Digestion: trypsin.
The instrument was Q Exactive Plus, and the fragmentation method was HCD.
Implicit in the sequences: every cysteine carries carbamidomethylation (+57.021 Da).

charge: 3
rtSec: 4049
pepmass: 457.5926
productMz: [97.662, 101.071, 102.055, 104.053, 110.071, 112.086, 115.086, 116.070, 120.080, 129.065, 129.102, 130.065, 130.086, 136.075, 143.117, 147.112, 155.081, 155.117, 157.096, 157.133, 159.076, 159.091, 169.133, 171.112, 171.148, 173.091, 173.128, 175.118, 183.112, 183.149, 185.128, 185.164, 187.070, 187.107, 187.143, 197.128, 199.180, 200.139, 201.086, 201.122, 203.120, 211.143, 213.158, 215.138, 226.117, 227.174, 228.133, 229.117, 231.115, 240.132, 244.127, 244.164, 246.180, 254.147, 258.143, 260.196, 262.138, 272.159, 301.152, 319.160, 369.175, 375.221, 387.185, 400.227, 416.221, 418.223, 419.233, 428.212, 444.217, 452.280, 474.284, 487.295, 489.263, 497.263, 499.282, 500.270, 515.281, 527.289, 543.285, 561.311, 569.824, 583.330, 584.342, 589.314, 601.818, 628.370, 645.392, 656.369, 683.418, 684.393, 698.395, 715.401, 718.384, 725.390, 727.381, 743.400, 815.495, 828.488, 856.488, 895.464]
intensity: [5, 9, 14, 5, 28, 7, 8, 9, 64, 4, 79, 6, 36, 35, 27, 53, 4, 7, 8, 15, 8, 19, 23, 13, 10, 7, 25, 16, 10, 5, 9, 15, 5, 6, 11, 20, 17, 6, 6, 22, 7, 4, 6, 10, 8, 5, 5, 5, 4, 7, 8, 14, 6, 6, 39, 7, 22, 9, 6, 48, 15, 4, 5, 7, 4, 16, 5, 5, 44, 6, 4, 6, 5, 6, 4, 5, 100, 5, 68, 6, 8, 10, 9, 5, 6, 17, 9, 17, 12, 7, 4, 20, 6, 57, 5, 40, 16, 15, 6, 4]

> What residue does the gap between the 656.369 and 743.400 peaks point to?
The residue matching the gap of 87.031 is serine (S), residue mass 87.032.

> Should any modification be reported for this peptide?
The answer is no.

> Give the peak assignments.
147.112 → y1
262.138 → y2
319.160 → y3
418.223 → y4
515.281 → y5
258.143 → y5 2+
628.370 → y6
715.401 → y7
444.217 → b4
543.285 → b5
656.369 → b6
743.400 → b7
856.488 → b8
129.102 → y1-H2O
130.086 → y1-NH3
244.127 → y2-H2O
301.152 → y3-H2O
725.390 → b7-H2O
416.221 → a4
828.488 → a8
157.096 → internal-VG
159.076 → internal-TG
169.133 → internal-PV-CO
173.128 → internal-LS-CO
183.112 → internal-LS-H2O
183.149 → internal-IP-CO
185.164 → internal-VL-CO
187.070 → internal-GE
197.128 → internal-PV
201.122 → internal-LS
211.143 → internal-IP
213.158 → internal-VL
229.117 → internal-EV
254.147 → internal-PVG
369.175 → internal-PVGD
387.185 → internal-TGEV
102.055 → Imm-E
112.086 → Imm-R-NH3

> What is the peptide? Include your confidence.
RTGEVLSIPVGDK
Assignment confidence: very strong

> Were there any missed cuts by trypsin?
1 in total, after R1.